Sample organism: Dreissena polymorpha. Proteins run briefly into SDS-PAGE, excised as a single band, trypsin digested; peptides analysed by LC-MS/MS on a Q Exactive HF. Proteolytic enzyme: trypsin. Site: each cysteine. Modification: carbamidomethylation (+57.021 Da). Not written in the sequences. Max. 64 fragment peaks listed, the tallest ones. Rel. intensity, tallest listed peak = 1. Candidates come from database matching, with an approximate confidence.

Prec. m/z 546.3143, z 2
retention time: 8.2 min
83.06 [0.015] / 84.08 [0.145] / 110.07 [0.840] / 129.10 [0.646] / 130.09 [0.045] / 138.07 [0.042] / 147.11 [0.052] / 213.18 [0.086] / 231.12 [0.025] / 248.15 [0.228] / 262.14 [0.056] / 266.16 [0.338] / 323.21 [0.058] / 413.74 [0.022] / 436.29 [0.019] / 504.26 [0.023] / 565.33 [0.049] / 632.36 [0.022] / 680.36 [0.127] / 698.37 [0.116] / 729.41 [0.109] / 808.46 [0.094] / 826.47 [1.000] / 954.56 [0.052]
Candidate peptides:
#1 HKPPKLEDK (very high)
Theoretical neutral mass: 1090.6135 Da; Mass error: +0.5 ppm; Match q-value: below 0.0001; From protein: F-actin cross-linking protein (DPMN_090261, A0A9D4KXE1); Organism: Dreissena polymorpha; Precursor neutral mass: 1090.614 Da; Stretches of unproven order: L6-E7
Explained peaks: {"826.47": "y7", "110.07": "imm(H)", "129.10": "y1-H2O", "266.16": "b2", "248.15": "b2-H2O", "84.08": "imm(K-NH3)", "680.36": "internal-PPKLED", "729.41": "y6", "808.46": "y7-H2O", "323.21": "internal-KPP", "262.14": "y2", "147.11": "y1", "954.56": "y8", "565.33": "internal-PPKLE", "130.09": "y1-NH3", "504.26": "y4", "632.36": "y5", "413.74": "y7^2", "436.29": "internal-PPKL"}